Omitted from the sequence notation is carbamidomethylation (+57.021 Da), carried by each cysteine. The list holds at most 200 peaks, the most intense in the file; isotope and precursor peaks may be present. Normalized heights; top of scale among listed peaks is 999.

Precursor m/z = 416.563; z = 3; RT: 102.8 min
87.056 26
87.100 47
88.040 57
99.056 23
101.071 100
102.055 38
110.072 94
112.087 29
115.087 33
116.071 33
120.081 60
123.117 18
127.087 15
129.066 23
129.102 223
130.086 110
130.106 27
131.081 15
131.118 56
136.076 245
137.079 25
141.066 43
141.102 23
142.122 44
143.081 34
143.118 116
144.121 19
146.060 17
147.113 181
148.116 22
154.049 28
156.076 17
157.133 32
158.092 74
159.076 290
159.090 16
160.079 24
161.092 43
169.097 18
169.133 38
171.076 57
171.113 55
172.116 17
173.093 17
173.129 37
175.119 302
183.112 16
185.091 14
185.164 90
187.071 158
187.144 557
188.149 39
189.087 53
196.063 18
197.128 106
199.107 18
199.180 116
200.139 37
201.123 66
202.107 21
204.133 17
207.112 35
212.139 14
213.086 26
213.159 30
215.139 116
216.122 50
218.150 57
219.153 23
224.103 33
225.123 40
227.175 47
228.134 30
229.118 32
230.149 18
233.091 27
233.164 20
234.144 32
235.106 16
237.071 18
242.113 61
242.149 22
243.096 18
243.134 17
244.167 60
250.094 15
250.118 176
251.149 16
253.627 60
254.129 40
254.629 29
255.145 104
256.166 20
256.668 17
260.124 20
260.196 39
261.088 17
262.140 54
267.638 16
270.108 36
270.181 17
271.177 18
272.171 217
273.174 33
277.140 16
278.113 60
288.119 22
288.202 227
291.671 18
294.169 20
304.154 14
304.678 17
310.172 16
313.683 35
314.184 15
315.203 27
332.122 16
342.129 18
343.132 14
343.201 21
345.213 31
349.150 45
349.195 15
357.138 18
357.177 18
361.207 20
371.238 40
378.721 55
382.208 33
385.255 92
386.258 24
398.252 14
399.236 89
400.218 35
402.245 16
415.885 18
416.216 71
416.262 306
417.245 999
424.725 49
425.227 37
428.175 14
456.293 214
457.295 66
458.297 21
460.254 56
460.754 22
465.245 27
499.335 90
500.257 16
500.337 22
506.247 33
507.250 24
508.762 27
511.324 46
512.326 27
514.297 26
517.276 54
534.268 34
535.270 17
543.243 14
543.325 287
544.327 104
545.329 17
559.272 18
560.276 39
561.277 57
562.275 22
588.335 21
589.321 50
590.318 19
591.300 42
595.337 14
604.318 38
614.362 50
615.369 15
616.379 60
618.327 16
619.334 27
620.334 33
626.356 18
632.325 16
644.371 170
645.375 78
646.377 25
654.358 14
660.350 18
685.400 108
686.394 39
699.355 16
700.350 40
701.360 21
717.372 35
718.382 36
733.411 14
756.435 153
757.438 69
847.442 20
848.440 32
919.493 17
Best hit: TINYAADKVPR, 99%
Modified residues: none
Formula: C55H90N16O17
Theoretical neutral mass: 1246.6670 Da
Matched intensity: 25%
Species: Danio rerio
Precursor neutral mass: 1246.667 Da
Identified fragments: a(2) 187.144; y(1) 175.119; Imm-Y 136.076; y(2) 272.171; y(7) 756.435; b(2) 215.139; y(6) 685.400; b(2)-H2O 197.128; y(2)-NH3 255.145; y(4) 499.335; y(1)-NH3 158.092; y(7) M+1 757.438; Imm-D 88.040; y(8)(2+) 460.254; y(7)(2+) 378.721; y(9)(2+) 517.276; y(5) 614.362; internal NYA 349.150; y(3) 371.238; a(2) M+1 188.149; y(2) M+1 273.174; Imm-R-NH3 112.087; y(9)-NH3(2+) 508.762; Imm-N 87.056; Imm-Y M+1 137.079; y(8)(2+) M+1 460.754; y(4) M+1 500.337; y(6)(2+) 343.201; y(8) 919.493; y(5) M+1 615.369

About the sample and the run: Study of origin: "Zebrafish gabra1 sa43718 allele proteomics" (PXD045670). Organism of origin: Danio rerio. TCA precipitation, PreOmics iST tryptic digestion, C18 nanoLC (180 min gradient), Q Exactive Plus DDA top10 positive mode, label-free spectral counts. Conditions of this sample: material: whole brain homogenate. Digestion: trypsin.